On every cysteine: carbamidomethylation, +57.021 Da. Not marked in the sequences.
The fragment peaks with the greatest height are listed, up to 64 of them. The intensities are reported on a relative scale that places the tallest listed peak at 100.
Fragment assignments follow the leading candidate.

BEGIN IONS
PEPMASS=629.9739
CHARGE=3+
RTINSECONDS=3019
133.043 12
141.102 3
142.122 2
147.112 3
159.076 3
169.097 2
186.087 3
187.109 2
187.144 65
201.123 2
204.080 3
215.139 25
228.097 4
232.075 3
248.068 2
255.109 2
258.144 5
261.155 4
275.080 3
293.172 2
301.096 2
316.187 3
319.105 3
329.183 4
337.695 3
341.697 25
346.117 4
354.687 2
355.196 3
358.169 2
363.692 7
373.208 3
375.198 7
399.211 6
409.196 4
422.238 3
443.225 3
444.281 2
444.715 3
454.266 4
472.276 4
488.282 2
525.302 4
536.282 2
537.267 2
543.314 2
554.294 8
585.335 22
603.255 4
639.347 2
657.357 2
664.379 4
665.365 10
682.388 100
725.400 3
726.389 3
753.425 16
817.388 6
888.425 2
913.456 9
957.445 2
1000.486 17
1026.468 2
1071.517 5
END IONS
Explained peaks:
mz,ion
147.112,y1+
261.155,y2+
375.198,y3+
488.282,y4+
585.335,y5+
293.172,y5++
682.388,y6+
341.697,y6++
753.425,y7+
913.456,y8+
1000.486,y9+
1071.517,y10+
215.139,b2+
316.187,b3+
373.208,b4+
472.276,b5+
543.314,b6+
657.357,b7+
817.388,b8+
888.425,b9+
358.169,y3-NH3+
665.365,y6-NH3+
355.196,b4-H2O+
454.266,b5-H2O+
525.302,b6-H2O+
639.347,b7-H2O+
957.445,b10-H2O+
187.144,a2+
444.281,a5+
141.102,AP-CO internal
159.076,TG internal
169.097,AP internal
186.087,AN internal
204.080,CA-CO internal
232.075,CA internal
248.068,SC internal
258.144,TGV internal
275.080,NC internal
301.096,CAS-H2O internal
319.105,CAS internal
329.183,TGVA internal
346.117,ANC internal
422.238,PPLN internal
536.282,PPLNN internal
133.043,immonium C(cam)
Possible sequences:
1. TITGVANCASCAPPLNNK 99%
Mods: only the fixed ones
Protein: VSP with INR (GL50803_0014586, A0A644F893)
Location: 650-667
Precursor neutral mass: 1886.900 Da

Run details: The sample material stems from Giardia lamblia ATCC 50803. Experimental condition: material: trophozoite cells; medium: TYI-S-33; strain: WB-C6; genotype: parental, metronidazole sensitive. The proteins had been digested by trypsin. Recorded with HCD fragmentation (instrument: Q Exactive Plus).